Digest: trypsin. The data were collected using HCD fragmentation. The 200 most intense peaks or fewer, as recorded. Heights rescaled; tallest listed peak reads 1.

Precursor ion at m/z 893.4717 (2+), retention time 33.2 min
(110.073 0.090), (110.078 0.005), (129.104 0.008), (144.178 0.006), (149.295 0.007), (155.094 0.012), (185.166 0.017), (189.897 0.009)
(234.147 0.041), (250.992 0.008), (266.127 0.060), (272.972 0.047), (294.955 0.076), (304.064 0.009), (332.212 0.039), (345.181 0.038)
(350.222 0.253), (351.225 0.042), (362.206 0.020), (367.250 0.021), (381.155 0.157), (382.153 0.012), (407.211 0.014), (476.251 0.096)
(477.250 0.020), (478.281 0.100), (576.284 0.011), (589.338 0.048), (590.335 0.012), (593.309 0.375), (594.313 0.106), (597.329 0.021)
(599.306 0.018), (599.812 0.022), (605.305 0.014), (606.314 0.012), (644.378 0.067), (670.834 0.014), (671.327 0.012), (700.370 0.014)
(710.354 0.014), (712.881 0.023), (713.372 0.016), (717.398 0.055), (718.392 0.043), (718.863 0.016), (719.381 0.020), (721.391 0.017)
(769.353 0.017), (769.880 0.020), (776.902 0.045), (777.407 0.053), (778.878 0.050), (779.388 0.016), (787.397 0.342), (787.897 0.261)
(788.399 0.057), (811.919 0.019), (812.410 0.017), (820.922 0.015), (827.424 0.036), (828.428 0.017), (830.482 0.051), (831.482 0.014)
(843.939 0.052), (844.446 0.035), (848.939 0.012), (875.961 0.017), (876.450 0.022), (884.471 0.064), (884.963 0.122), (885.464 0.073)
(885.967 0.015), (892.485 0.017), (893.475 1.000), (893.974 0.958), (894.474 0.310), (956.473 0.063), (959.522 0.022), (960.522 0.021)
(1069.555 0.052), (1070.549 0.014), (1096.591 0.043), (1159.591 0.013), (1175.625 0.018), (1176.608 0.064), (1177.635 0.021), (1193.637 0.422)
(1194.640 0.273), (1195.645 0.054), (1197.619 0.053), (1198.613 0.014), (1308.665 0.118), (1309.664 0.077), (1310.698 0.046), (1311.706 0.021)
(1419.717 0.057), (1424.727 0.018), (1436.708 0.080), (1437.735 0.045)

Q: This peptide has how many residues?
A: The peptide is 15 residues long.

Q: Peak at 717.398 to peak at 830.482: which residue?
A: Gap of 113.084 observed, consistent with residue mass 113.084 for leucine or isoleucine (L/I).

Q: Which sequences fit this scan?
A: {"VLHQDPHELQLNQSK": 0.99}

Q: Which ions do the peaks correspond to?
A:
y2	234.147
y3	362.206
y4	476.251
y5	589.338
y6	717.398
y7	830.482
y8	959.522
y9	1096.591
y10	1193.637
y10++	597.329
y11	1308.665
y12	1436.708
y12++	718.863
y13++	787.397
y14++	843.939
b3	350.222
b4	478.281
b5	593.309
b7	827.424
b8	956.473
b9	1069.555
b10	1197.619
b10++	599.306
b11	1310.698
b12	1424.727
b12++	712.881
b13++	776.902
y1-H2O	129.104
y3-NH3	345.181
y6-NH3	700.370
y10-H2O	1175.625
y10-NH3	1176.608
y12-NH3	1419.717
y12-NH3++	710.354
y13-NH3++	778.878
b3-H2O	332.212
b5-NH3	576.284
a2	185.166
prec-H2O++	884.471
prec-NH3++	884.963
prec++	893.475
int. HQ	266.127
int. HQD	381.155
int. PHEL	477.250
int. PHELQ	605.305
int. PHELQL	718.392
imm(H)	110.073
b3 M+1	351.225
b5 M+1	594.313
b10++ M+1	599.812
b13++ M+1	777.407
y13++ M+1	787.897
y13++ M+2	788.399
b7 M+1	828.428
y7 M+1	831.482
y14++ M+1	844.446
prec-NH3++ M+1	885.464
prec-NH3++ M+2	885.967
prec++ M+1	893.974
prec++ M+2	894.474
y8 M+1	960.522
b9 M+1	1070.549
y10 M+1	1194.640
y10 M+2	1195.645
b10 M+1	1198.613
y11 M+1	1309.664
b11 M+1	1311.706

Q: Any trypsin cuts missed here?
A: Count: 0.

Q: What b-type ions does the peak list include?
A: b3, b4, b5, b7, b8, b9, b10, b11, b12 and b13.